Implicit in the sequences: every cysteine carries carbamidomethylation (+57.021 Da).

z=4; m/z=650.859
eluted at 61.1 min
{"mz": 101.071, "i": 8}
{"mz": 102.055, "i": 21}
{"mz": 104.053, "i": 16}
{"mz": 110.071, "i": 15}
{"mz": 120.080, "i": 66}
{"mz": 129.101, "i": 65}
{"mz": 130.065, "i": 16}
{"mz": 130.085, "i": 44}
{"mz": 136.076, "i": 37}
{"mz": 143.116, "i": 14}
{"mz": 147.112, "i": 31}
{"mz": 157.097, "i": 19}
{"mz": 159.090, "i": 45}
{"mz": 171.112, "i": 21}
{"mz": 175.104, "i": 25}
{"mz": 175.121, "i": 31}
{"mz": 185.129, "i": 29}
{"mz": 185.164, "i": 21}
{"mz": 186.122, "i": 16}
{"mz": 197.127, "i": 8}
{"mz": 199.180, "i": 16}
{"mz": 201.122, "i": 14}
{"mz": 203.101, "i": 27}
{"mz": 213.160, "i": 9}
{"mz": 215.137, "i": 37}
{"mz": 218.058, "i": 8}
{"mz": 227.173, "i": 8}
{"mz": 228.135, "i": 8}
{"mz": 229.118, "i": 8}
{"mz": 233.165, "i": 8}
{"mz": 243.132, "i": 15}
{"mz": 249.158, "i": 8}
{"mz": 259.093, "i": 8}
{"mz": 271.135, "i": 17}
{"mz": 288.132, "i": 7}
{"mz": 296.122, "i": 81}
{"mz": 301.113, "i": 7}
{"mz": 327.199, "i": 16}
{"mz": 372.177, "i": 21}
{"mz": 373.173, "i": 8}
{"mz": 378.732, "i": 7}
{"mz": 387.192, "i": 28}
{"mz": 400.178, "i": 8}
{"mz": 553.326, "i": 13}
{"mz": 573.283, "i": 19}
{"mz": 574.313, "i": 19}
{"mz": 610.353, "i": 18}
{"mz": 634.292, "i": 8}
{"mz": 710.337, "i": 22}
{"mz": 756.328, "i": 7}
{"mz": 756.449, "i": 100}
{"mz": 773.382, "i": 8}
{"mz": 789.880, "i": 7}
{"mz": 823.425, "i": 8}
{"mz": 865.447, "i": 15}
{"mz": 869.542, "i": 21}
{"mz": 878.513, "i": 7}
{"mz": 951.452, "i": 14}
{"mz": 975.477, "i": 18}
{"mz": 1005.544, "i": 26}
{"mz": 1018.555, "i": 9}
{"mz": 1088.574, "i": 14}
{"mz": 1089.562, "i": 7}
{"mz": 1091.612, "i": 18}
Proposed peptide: TTDGKPFVELLMENGVIPGIKVDK
Estimated confidence: high, 90%
Chemical formula: C117H194N28O36S; Calculated monoisotopic mass: 2599.3931 Da; Backbone bonds with an ion: 6 of 23; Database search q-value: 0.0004; Species: Arabidopsis thaliana; Stretches of unproven order: D3-E9, L11-V16, P18-D23
Peak assignments:
- y1 +K, 147.112
- y7, 756.449
- y7^2+, 378.732
- y8 +I, 869.542
- b2 +TT, 203.101
- b9, 975.477
- b10 +L, 1088.574
- y1-H2O, 129.101
- y1-NH3, 130.085
- int. ENG, 301.113
- int. PGIKVD, 610.353
- immonium E, 102.055
- immonium M, 104.053
- immonium F, 120.080

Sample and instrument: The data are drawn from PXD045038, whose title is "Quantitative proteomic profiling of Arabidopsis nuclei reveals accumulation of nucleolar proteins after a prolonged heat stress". The specimen is from Arabidopsis thaliana. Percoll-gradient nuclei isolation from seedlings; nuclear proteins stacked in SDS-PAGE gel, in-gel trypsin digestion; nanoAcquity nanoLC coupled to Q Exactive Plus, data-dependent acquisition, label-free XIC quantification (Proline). Sample conditions: strain: Col-0; material: seedling nuclei; time: 15-day-old seedlings; medium: MS medium with 1% sucrose; extract: nuclear protein extract. Enzyme used for proteolysis: trypsin. Note that the instrument was Q Exactive Plus.